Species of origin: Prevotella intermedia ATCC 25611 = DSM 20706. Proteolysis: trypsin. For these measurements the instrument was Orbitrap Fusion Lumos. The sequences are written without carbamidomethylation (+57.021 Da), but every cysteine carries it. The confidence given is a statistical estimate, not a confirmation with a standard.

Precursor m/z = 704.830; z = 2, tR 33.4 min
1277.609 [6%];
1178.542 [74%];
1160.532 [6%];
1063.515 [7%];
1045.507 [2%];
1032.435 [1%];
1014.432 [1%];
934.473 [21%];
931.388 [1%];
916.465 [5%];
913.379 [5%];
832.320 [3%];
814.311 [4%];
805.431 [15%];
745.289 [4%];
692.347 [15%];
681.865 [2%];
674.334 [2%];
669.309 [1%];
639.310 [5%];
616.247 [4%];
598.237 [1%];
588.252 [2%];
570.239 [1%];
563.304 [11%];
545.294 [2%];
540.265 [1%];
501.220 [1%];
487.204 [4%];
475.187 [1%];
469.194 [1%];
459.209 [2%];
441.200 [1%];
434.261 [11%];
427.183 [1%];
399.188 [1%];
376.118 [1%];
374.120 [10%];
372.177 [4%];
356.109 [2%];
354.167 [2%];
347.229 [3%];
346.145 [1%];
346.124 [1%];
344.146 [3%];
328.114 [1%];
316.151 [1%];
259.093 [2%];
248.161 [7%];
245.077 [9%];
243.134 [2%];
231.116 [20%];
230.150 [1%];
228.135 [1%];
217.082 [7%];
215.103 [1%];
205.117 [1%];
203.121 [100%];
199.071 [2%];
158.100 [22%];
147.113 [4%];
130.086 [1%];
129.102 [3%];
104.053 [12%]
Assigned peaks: 203.12 -> a2, 1178.54 -> y10, 934.47 -> y8, 231.12 -> b2, 692.35 -> y6, 805.43 -> y7, 104.05 -> imm(M), 434.26 -> y4, 563.30 -> y5, 374.12 -> int(N[Deamidated]EE), 245.08 -> int(N[Deamidated]E), 248.16 -> y2, 1063.52 -> y9, 217.08 -> int(ES), 1277.61 -> y11, 1160.53 -> y10-H2O, 639.31 -> y11++, 916.47 -> y8-H2O, 487.20 -> int(N[Deamidated]EEL), 372.18 -> int(EEL), 147.11 -> y1, 129.10 -> y1-H2O, 347.23 -> y3, 344.15 -> int(VN[Deamidated]E), 674.33 -> y6-H2O, 199.07 -> int(ES-H2O), 243.13 -> int(EL), 259.09 -> int(EE), 354.17 -> int(EEL-H2O), 356.11 -> int(N[Deamidated]EE-H2O), 545.29 -> y5-H2O, 1045.51 -> y9-H2O, 459.21 -> int(LEES), 215.10 -> int(VN[Deamidated]), 230.15 -> y2-H2O, 328.11 -> int(EES-H2O), 501.22 -> int(EELE), 316.15 -> int(ESV), 346.15 -> b3, 346.12 -> int(EES), 130.09 -> y1-NH3, 475.19 -> b4
Top candidate: MVN[Deamidated]EELEESVTK [firm, 99%]
PTMs: deamidation on N3 | Formula: C58H97N13O25S | Calculated monoisotopic mass: 1407.6439 Da | Share of listed intensity explained: 86% | Backbone bonds with an ion: 11 of 11 | Neutral mass: 1407.645 Da | Stretches of unproven order: none